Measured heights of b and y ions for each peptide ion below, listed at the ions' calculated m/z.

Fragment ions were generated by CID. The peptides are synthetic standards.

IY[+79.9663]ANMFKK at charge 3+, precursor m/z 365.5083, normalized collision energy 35
147.113:7 "y1"
211.642:3 "y3(2+)"
275.208:8 "y2"
277.162:6 "y4(2+)"
334.183:7 "y5(2+)"
357.121:13 "b2"
422.276:28 "y3"
428.158:6 "b3"
474.706:3 "b7(2+)"
491.217:100 "y7(2+)"
542.201:26 "b4"
553.317:5 "y4"
667.360:2 "y5"
673.242:6 "b5"

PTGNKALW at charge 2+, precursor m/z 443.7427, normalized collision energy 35
199.108:19 "b2"
205.097:58 "y1"
249.637:1 "b5(2+)"
256.129:2 "b3"
285.156:2 "b6(2+)"
316.182:3 "y5(2+)"
318.181:16 "y2"
341.698:17 "b7(2+)"
344.692:2 "y6(2+)"
370.172:4 "b4"
389.218:3 "y3"
395.216:5 "y7(2+)"
498.267:16 "b5"
517.313:3 "y4"
569.304:16 "b6"
631.356:4 "y5"
682.388:100 "b7"
688.378:75 "y6"
789.425:36 "y7"

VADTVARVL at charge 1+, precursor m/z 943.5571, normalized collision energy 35
387.271:3 "y3"
458.309:3 "y4"
486.256:3 "b5"
557.377:3 "y5"
658.425:100 "y6"
713.394:25 "b7"
773.452:6 "y7"
812.462:16 "b8"

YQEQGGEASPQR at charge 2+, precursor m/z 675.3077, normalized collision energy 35
292.129:59 "b2"
303.178:4 "y2"
344.175:1 "y6(2+)"
372.685:2 "y7(2+)"
400.230:95 "y3"
401.196:12 "y8(2+)"
421.172:14 "b3"
465.225:2 "y9(2+)"
487.262:76 "y4"
549.230:18 "b4"
558.299:39 "y5"
593.776:9 "y11(2+)"
606.252:9 "b5"
663.273:7 "b6"
687.342:9 "y6"
744.363:23 "y7"
792.316:25 "b7"
801.385:67 "y8"
863.353:30 "b8"
929.444:46 "y9"
950.385:33 "b9"
1047.438:4 "b10"
1058.486:100 "y10"
1175.496:13 "b11"

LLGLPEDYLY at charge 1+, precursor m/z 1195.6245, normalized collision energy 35
397.281:2 "b4"
494.334:3 "b5"
573.255:2 "y4"
623.376:4 "b6"
702.298:1 "y5"
738.403:7 "b7"
799.351:100 "y6"
901.467:52 "b8"
912.435:8 "y7"
969.456:14 "y8"
1014.551:44 "b9"
1082.540:2 "y9"

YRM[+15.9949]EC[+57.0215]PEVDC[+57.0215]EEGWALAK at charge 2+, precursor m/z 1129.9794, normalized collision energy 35
320.172:1 "b2"
331.234:2 "y3"
402.271:10 "y4"
467.207:2 "b3"
532.247:10 "y9(2+)"
588.350:5 "y5"
596.250:7 "b4"
639.295:1 "y11(2+)"
645.372:26 "y6"
678.755:2 "b10(2+)"
743.276:5 "b11(2+)"
752.343:2 "y13(2+)"
756.280:14 "b5"
774.414:20 "y7"
807.797:7 "b12(2+)"
836.308:5 "b13(2+)"
853.333:7 "b6"
896.879:16 "y15(2+)"
903.457:10 "y8"
929.347:5 "b14(2+)"
964.866:27 "b15(2+)"
970.397:4 "y16(2+)"
982.376:23 "b7"
1021.408:28 "b16(2+)"
1048.448:12 "y17(2+)"
1056.927:36 "b17(2+)"
1063.488:100 "y9"
1081.444:30 "b8"
1178.515:31 "y10"
1196.471:84 "b9"
1277.583:27 "y11"
1356.502:4 "b10"
1406.626:4 "y12"
1485.544:22 "b11"
1503.678:35 "y13"
1614.587:27 "b12"
1663.709:20 "y14"
1671.608:10 "b13"
1857.688:15 "b14"
1928.725:22 "b15"
1939.787:5 "y16"

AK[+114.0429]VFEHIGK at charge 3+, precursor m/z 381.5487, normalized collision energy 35
147.113:2 "y1"
204.134:7 "y2"
227.642:9 "y4(2+)"
292.164:1 "y5(2+)"
314.182:12 "b2"
317.218:14 "y3"
345.184:1 "b5(2+)"
365.698:19 "y6(2+)"
413.251:17 "b3"
415.232:100 "y7(2+)"
454.277:11 "y4"
470.256:4 "b7(2+)"
498.767:4 "b8(2+)"
536.301:7 "y8(2+)"
560.319:3 "b4"
583.320:16 "y5"
689.362:3 "b5"
730.388:9 "y6"
826.421:1 "b6"
829.457:5 "y7"

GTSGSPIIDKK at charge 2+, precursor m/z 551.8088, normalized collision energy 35
275.208:50 "y2"
308.705:2 "y5(2+)"
357.231:10 "y6(2+)"
390.235:25 "y3"
400.747:4 "y7(2+)"
429.258:12 "y8(2+)"
472.774:87 "y9(2+)"
487.215:2 "b6"
503.319:17 "y4"
523.298:10 "y10(2+)"
600.299:4 "b7"
616.403:4 "y5"
713.383:100 "b8"
800.488:15 "y7"
828.410:37 "b9"
857.509:27 "y8"
944.541:29 "y9"
956.505:6 "b10"

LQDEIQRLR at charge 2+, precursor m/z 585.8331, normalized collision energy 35
175.119:7 "y1"
242.150:12 "b2"
286.685:1 "y4(2+)"
288.203:7 "y2"
343.227:16 "y5(2+)"
357.177:4 "b3"
407.748:100 "y6(2+)"
442.235:1 "b7(2+)"
444.304:2 "y3"
465.262:16 "y7(2+)"
486.219:5 "b4"
529.291:11 "y8(2+)"
572.363:4 "y4"
599.304:1 "b5"
685.447:5 "y5"
727.362:1 "b6"
814.489:1 "y6"
883.463:9 "b7"
929.516:4 "y7"
996.547:16 "b8"

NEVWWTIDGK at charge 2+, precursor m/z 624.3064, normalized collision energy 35
204.134:3 "y2"
244.093:27 "b2"
319.161:9 "y3"
343.161:52 "b3"
432.245:8 "y4"
453.229:2 "y7(2+)"
502.764:3 "y8(2+)"
529.241:19 "b4"
533.293:22 "y5"
715.320:9 "b5"
719.372:46 "y6"
816.367:4 "b6"
905.452:100 "y7"
929.452:3 "b7"
1004.520:53 "y8"
1044.479:4 "b8"